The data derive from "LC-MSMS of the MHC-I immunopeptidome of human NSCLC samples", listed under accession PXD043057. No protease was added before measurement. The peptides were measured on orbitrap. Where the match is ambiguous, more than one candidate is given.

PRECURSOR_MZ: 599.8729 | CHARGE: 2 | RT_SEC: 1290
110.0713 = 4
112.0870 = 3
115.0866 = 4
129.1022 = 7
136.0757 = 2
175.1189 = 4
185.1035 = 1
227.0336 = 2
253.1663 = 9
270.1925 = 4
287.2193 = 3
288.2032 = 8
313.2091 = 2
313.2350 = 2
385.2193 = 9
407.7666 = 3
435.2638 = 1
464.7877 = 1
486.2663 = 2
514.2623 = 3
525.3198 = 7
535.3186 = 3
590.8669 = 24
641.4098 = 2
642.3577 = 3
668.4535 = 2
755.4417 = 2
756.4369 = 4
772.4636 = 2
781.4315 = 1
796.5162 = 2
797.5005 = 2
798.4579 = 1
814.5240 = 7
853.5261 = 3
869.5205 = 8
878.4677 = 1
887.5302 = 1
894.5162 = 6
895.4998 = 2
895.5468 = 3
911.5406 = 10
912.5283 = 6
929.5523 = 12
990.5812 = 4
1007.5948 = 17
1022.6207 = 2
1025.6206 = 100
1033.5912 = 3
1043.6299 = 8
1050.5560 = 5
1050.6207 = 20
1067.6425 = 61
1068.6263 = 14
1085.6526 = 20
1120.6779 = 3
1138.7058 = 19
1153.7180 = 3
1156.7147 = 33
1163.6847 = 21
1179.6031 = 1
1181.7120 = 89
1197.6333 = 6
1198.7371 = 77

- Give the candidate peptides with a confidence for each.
  IRDEKIRRL (prob. 0.98)

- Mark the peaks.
  112.0870 -> imm R-NH3, 253.1663 -> b2-NH3, 270.1925 -> b2, 288.2032 -> y2, 385.2193 -> b3, 407.7666 -> y6²⁺, 486.2663 -> a4, 514.2623 -> b4, 525.3198 -> b8-H2O²⁺, 590.8669 -> precursor-H2O²⁺, 642.3577 -> b5, 668.4535 -> y5-NH3, 755.4417 -> b6, 796.5162 -> y6-H2O, 797.5005 -> y6-NH3, 814.5240 -> y6, 894.5162 -> b7-NH3, 911.5406 -> b7, 912.5283 -> y7-NH3, 929.5523 -> y7, 1050.6207 -> b8-NH3, 1067.6425 -> b8, 1068.6263 -> y8-NH3, 1085.6526 -> y8, 1198.7371 -> precursor

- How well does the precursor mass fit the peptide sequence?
  A theoretical m/z of 599.8726 puts the error at +0.5 ppm.

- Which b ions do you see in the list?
  b2, b3, b4, b5, b6, b7 and b8.

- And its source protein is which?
  Ligand-dependent nuclear receptor-interacting factor 1 (LRIF1, Q5T3J3), residues 740 to 748.